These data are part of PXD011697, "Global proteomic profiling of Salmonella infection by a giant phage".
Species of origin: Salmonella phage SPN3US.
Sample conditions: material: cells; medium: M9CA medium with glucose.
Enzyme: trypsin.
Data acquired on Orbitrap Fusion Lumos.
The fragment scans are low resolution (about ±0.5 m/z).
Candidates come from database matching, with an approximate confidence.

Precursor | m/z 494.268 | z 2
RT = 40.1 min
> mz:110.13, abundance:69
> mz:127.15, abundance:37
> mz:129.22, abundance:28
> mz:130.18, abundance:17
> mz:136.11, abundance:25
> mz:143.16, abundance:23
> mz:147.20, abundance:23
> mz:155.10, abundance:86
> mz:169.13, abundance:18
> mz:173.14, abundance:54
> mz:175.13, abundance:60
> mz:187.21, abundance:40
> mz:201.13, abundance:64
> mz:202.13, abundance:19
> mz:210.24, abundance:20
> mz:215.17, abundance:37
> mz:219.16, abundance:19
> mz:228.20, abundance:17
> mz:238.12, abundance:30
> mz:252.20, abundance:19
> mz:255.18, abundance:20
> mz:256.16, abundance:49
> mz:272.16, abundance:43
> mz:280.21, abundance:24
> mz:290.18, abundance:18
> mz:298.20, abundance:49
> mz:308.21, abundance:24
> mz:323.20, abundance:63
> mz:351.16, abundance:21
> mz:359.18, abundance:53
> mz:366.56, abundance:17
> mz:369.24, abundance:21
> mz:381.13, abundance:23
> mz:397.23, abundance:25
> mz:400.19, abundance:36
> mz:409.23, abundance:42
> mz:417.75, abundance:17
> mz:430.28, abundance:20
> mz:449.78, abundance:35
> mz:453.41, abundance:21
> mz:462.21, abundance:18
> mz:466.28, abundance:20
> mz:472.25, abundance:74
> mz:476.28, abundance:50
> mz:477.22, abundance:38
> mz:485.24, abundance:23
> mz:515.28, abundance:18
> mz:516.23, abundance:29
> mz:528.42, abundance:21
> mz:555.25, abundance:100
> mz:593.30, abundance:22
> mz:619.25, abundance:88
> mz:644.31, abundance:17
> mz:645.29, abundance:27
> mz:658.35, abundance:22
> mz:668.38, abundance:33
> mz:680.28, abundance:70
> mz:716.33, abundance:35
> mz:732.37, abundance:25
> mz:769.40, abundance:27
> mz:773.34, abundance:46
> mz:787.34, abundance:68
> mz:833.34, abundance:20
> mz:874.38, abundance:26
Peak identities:
175.13  y1 +R
272.16  y2 +P
359.18  y3 +S
472.25  y4 +I
619.25  y5 +M[Oxidation]
732.37  y6 +I
833.34  y7 +T
155.10  b2 +[Delta:H(2)C(2)]-AG
256.16  b3 +T
369.24  b4 +I
516.23  b5 +M[Oxidation]
716.33  b7 +IS
238.12  b3-H2O
351.16  b4-H2O
127.15  a2
228.20  a3
485.24  precursor-H2O^2
Assignment: [Delta:H(2)C(2)]-AGTIM[Oxidation]ISPR
Posterior probability: 85%
Could also be: -
PTMs: an acetaldehyde adduct on the N-terminus and oxidation on M5
Matched intensity: 32%
Cleavages seen: 7 of 8
Source protein: Uncharacterized protein (SPN3US_0117, G5DEL0)
Species: Salmonella phage
Measured neutral mass: 986.521 Da
Residues the ladder does not order: A1-G2